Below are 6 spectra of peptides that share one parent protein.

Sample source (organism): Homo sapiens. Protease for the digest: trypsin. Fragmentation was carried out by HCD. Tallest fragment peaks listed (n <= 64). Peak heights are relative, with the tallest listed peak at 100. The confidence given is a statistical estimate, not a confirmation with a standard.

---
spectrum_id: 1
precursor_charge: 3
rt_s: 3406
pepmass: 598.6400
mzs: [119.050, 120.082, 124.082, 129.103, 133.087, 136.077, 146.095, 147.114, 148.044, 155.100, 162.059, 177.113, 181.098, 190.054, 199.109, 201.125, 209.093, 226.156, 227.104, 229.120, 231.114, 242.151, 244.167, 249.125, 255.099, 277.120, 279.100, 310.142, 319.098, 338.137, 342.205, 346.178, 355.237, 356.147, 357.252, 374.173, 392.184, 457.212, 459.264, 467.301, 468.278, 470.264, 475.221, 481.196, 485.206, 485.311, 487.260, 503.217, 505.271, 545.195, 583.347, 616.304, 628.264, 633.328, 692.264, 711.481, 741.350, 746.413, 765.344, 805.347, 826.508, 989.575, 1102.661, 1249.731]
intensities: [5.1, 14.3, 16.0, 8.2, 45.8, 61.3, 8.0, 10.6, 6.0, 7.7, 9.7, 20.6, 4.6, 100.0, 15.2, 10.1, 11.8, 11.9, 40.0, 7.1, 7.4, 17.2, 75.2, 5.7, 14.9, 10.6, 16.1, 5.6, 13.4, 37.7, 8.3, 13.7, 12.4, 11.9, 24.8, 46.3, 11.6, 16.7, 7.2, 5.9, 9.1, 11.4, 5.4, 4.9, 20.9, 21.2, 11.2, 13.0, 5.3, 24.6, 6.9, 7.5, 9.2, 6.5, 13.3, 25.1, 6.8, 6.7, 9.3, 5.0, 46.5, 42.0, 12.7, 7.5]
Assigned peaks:
120.082 imm(F)
129.103 y1-18
136.077 imm(Y)
147.114 y1
162.059 a1
190.054 b1
199.109 int(EP-28)
201.125 int(DL-28)
209.093 int(EP-18)
226.156 y2-18
227.104 int(EP)
229.120 int(DL)
242.151 int(LQ)
244.167 y2
249.125 int(EF-28)
255.099 b2-64
277.120 int(EF)
279.100 int(YD)
319.098 b2
338.137 int(EPE-18)
342.205 int(DLL)
355.237 int(LLQ)
356.147 int(EPE)
357.252 y3
374.173 int(PEF)
392.184 int(LYD)
467.301 y4-18
470.264 int(DLLQ)
481.196 b4-64
485.311 y4
487.260 int(PEFL)
503.217 int(EPEF)
505.271 int(LYDL)
545.195 b4
628.264 b5-64
692.264 b5
711.481 y6
741.350 b6-64
805.347 b6
826.508 y7
989.575 y8
1102.661 y9
1249.731 y10
Interpretation: [Acetyl]-M[Oxidation]EPEFLYDLLQLPK, probability 0.90

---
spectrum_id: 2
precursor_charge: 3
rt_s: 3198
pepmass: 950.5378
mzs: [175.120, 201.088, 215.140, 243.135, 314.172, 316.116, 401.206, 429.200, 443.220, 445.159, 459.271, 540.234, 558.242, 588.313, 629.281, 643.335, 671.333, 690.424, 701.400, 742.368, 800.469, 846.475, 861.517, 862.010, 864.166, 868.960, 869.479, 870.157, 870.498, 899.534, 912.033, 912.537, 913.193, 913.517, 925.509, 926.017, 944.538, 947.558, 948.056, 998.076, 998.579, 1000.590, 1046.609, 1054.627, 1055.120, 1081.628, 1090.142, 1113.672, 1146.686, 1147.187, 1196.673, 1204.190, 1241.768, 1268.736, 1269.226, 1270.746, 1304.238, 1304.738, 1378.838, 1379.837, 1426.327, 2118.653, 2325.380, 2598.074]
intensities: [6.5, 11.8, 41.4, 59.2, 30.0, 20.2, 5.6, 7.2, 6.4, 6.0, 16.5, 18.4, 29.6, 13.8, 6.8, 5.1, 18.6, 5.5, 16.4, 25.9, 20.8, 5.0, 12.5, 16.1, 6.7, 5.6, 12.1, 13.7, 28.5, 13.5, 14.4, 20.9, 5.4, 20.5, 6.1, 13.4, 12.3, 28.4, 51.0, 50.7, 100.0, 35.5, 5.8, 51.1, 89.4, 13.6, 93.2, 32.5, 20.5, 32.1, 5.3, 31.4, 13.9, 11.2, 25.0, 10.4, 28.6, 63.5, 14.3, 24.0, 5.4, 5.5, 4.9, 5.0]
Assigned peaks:
175.120 y1
201.088 int(EA)
215.140 a2
243.135 b2
314.172 b3
316.116 int(AED)
429.200 int(AEDI)
443.220 b4
445.159 int(EAED)
459.271 y4
540.234 b5-18
558.242 b5
588.313 y5
643.335 a6
671.333 b6
701.400 y6
742.368 b7
800.469 y7
861.517 y15^2
868.960 b16^2
899.534 y8
912.033 y16^2
912.537 y16^2+i
925.509 b17^2
944.538 prec-18^3
947.558 y17^2
948.056 y17^2+i
998.076 y18^2
998.579 y18^2+i
1000.590 y9
1054.627 y19^2
1055.120 y19^2+i
1081.628 y20-17^2
1090.142 y20^2
1113.672 y10
1146.686 y21^2
1147.187 y21^2+i
1204.190 y22^2
1241.768 y11
1268.736 y23^2
1304.238 y24^2
1304.738 y24^2+i
1378.838 y12
1379.837 y12+i
Interpretation: LEAEDIALTATSQKHKLTVVLEAVNR, probability 0.99

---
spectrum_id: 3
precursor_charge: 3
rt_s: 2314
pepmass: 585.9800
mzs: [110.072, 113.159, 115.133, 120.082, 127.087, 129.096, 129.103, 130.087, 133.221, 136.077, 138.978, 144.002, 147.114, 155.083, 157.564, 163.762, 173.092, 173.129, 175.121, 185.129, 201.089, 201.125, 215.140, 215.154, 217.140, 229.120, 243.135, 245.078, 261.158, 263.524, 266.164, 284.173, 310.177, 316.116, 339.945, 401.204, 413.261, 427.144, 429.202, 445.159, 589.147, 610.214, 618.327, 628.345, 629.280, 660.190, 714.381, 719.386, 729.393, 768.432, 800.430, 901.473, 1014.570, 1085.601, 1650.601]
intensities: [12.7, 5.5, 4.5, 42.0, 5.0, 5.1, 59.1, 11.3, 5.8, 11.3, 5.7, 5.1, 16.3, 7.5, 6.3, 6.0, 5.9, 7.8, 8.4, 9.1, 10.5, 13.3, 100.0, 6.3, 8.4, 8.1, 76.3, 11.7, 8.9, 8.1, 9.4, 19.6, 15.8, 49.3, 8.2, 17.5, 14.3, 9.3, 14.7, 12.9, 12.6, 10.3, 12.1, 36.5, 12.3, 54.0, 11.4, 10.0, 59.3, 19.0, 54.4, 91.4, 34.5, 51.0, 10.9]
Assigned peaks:
110.072 imm(H)
129.103 y1-18
130.087 y1-17
147.114 y1
155.083 int(TA-18)
173.092 int(TA)
185.129 int(IA)
201.089 int(EA)
201.125 int(DI-28)
215.140 a2
229.120 int(DI)
243.135 b2
245.078 int(ED)
266.164 y2-18
284.173 y2
316.116 int(AED)
429.202 int(AEDI)
445.159 int(EAED)
628.345 y5
729.393 y6
800.430 y7
901.473 y8
1014.570 y9
1085.601 y10
Interpretation: LEAEDIALTATSQ[Deamidated]KHK, probability 0.99

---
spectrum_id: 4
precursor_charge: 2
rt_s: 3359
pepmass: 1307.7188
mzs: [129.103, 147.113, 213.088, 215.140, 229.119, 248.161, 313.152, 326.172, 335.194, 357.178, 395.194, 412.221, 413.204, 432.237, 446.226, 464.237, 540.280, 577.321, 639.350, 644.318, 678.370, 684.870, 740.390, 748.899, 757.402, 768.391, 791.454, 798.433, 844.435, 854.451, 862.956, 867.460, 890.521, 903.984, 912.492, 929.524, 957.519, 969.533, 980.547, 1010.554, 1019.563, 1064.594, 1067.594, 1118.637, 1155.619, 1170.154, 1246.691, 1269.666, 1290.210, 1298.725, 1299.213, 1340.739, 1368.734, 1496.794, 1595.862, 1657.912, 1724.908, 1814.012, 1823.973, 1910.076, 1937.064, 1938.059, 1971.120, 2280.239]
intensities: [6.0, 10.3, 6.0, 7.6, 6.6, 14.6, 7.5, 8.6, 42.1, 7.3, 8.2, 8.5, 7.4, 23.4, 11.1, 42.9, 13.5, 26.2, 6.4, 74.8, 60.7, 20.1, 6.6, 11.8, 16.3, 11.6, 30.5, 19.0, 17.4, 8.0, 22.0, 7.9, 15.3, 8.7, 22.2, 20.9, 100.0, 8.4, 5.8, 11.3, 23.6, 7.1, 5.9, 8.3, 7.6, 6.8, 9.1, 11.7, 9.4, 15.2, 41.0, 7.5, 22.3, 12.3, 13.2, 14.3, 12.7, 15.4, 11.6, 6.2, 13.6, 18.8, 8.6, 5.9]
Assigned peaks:
129.103 y1-18
147.113 y1
213.088 int(PD)
215.140 int(IT)
229.119 int(DL)
248.161 y2
313.152 int(PTN)
326.172 int(PDL)
335.194 y3
357.178 int(QVE)
412.221 int(PTNV)
413.204 int(PDLS)
432.237 b3
446.226 y4-18
464.237 y4
540.280 int(PTNVQ)
577.321 y5
639.350 int(PTNVQV)
644.318 b5
678.370 y6
684.870 b12^2
740.390 b13-17^2
748.899 b13^2
757.402 b6
791.454 y7
798.433 b14^2
844.435 b7
862.956 b15^2
890.521 y8
903.984 b16-17^2
912.492 b16^2
929.524 y17^2
957.519 b8
1010.554 b18-18^2
1019.563 y9
1067.594 b19-17^2
1118.637 y10
1155.619 b10
1246.691 y11
1269.666 b11
1340.739 a12
1368.734 b12
1496.794 b13
1595.862 b14
1657.912 y15
1724.908 b15
1823.973 b16
1937.064 b17
1938.059 b17+i
1971.120 y18
2280.239 b20
Interpretation: RFQPDLSLPTNVQVEVITIESTK, probability 0.99

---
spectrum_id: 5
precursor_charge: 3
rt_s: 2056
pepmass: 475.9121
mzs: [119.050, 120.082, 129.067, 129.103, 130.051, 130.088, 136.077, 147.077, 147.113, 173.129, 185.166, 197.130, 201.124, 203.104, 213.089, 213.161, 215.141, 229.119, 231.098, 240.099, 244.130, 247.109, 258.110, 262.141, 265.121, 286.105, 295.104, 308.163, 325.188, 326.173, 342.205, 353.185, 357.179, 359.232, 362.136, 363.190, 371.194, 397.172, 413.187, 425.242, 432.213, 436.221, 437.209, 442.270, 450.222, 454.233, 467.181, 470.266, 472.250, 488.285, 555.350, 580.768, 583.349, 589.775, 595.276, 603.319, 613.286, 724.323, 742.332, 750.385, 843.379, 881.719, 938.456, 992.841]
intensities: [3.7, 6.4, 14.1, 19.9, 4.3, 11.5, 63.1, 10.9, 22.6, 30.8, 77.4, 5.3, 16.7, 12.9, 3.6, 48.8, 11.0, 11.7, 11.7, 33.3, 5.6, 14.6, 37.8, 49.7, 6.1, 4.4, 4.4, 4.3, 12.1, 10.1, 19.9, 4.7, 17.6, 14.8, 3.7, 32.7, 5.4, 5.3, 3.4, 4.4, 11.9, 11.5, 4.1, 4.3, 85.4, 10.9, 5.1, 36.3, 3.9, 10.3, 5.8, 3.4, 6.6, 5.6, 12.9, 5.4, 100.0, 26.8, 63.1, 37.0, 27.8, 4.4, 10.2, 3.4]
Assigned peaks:
129.103 y1-18
130.088 y1-17
136.077 imm(Y)
147.113 y1
185.166 a2
197.130 int(LT-18)
201.124 int(VE-28)
203.104 int(TE-28)
213.089 int(TE-18)
213.161 b2
215.141 int(LT)
229.119 int(VE)
231.098 int(TE)
240.099 int(EQ-18)
244.130 y2-18
258.110 int(EQ)
262.141 y2
342.205 b3
353.185 int(EQL-18)
357.179 int(VEQ)
363.190 y3
371.194 int(EQL)
413.187 y7-18^2
432.213 y4-18
442.270 a4
450.222 y4
467.181 int(YSTD)
470.266 b4
555.350 a5
583.349 b5
595.276 y5-18
613.286 y5
724.323 y6-18
742.332 y6
843.379 y7
938.456 y8-18
Interpretation: LVEQLTEYSTDK, probability 0.99

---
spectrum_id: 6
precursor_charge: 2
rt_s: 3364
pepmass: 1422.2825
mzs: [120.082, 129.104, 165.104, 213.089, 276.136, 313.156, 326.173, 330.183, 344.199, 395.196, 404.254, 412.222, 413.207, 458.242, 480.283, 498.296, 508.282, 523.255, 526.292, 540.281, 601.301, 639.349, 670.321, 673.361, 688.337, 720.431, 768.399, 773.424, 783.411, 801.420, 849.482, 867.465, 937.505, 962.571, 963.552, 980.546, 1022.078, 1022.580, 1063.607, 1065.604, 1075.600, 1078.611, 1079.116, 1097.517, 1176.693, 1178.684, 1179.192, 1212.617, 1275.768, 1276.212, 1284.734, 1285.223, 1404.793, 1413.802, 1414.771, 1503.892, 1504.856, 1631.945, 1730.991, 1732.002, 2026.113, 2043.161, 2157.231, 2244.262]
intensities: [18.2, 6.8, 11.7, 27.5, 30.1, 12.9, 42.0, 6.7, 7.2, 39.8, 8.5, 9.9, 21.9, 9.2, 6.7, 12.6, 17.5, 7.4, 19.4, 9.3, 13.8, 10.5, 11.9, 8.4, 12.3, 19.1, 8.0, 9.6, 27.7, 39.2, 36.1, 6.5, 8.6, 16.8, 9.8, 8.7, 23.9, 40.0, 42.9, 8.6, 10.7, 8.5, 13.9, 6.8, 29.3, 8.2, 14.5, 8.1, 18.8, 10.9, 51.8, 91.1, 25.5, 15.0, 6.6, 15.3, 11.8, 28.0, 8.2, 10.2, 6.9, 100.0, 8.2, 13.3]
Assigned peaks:
120.082 imm(F)
129.104 y1-18
213.089 int(PD)
276.136 b2
313.156 int(PTN)
326.173 int(PDL)
404.254 y4
412.222 int(PTNV)
413.207 int(PDLS)
526.292 int(PDLSL)
540.281 int(PTNVQ)
601.301 b5
639.349 int(PTNVQV)
670.321 b6-18
688.337 b6
720.431 y7
773.424 a7
783.411 b7-18
801.420 b7
849.482 y8
962.571 y9
1022.078 y19^2
1022.580 y19^2+i
1063.607 y10
1078.611 y20^2
1079.116 y20^2+i
1176.693 y11
1178.684 y22^2
1179.192 y22^2+i
1212.617 b11
1275.768 y12
1276.212 y24-17^2
1284.734 y24^2
1404.793 y13
1503.892 y14
1631.945 y15
1730.991 y16
1732.002 y16+i
2026.113 y19-17
2043.161 y19
Interpretation: FQPDLSLPTNVQVEVITIESTKSGLK, probability 0.99

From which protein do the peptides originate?
Gamma-parvin (PARVG, Q9HBI0).

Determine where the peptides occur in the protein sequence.
MEPEFLYDLLQLPK (1-14), LEAEDIALTATSQKHK (90-105), LEAEDIALTATSQKHKLTVVLEAVNR (90-115), RFQPDLSLPTNVQVEVITIESTK (149-171), FQPDLSLPTNVQVEVITIESTKSGLK (150-175), LVEQLTEYSTDK (179-190).

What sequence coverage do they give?
They account for 79 of the protein's 331 residues (24%).